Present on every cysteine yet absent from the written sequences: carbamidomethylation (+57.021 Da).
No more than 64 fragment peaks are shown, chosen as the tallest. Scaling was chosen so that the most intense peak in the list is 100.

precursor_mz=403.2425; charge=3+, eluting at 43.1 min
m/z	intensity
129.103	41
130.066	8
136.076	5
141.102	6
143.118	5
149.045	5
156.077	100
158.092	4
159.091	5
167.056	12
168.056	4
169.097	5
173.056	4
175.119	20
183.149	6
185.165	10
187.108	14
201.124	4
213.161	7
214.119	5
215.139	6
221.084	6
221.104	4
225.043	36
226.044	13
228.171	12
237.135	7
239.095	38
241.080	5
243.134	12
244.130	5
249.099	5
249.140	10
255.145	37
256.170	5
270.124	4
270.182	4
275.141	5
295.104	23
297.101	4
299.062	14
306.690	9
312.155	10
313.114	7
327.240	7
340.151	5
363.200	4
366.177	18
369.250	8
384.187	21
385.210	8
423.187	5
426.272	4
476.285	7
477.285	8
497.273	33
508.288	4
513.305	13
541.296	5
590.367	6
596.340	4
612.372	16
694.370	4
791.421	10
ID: VKVLGDVIEVH
Confidence: confident, 99%
Chemical formula: C55H94N14O16
Monoisotopic mass: 1206.6972 Da
Precursor error: +7.0 ppm
Bond coverage: 7 of 10
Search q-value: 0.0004
Protein match: Alpha-crystallin B chain (CRYAB, P02511)
Residues: 91-101
Species: Homo sapiens
Precursor neutral mass: 1206.706 Da
Cleavage: one end was not made by the enzyme
Residues the ladder does not order: V1-K2, L4-D6
Labelled peaks:
156.08 → y1
255.15 → y2
384.19 → y3
497.27 → y4
249.14 → y4 2+
596.34 → y5
228.17 → b2
327.24 → b3
612.37 → b6
306.69 → b6 2+
477.29 → b9 2+
237.14 → y2-H2O
366.18 → y3-H2O
270.18 → int VLG
385.21 → int VLGD

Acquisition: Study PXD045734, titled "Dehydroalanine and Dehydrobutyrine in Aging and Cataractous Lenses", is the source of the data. Species: Homo sapiens. Conditions of this sample: material: lens fiber cells; extract: urea-insoluble fraction; lens region: outer nucleus. Enzymatic digestion was performed using trypsin. Instrument used: Q Exactive. Fragmentation used: HCD.